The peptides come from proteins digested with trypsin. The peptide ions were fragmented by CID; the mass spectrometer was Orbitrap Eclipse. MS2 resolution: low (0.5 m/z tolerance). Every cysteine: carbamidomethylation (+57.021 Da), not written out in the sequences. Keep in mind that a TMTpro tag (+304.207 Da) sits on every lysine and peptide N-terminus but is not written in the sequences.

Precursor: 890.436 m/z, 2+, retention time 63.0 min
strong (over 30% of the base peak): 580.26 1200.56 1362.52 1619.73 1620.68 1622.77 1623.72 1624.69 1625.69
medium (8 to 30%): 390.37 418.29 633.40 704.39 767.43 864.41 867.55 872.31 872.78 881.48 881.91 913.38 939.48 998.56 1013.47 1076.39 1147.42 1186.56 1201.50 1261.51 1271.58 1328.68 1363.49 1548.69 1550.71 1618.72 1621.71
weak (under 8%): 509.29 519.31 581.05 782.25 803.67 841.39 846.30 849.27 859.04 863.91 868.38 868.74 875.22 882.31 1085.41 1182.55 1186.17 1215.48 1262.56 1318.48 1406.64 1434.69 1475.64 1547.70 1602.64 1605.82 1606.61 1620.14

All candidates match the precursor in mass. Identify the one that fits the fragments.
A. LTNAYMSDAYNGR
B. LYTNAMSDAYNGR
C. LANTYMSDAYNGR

Best fit: A

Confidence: 99%
Fragment ions: 390.37 (a1+), 418.29 (b1+), 509.29 (y4+), 519.31 (b2+), 580.26 (y5+), 633.40 (b3+), 704.39 (b4+), 782.25 (y7+), 867.55 (b5+), 868.38 (b5+ isotope), 881.48 (precursor-H2O++), 913.38 (y8+), 998.56 (b6+), 1076.39 (y9+), 1085.41 (b7+), 1147.42 (y10+), 1182.55 (b8-H2O+), 1200.56 (b8+), 1201.50 (b8+ isotope), 1261.51 (y11+), 1262.56 (y11+ isotope), 1271.58 (b9+), 1362.52 (y12+), 1363.49 (y12+ isotope), 1406.64 (a10+), 1434.69 (b10+), 1548.69 (b11+), 1605.82 (b12+)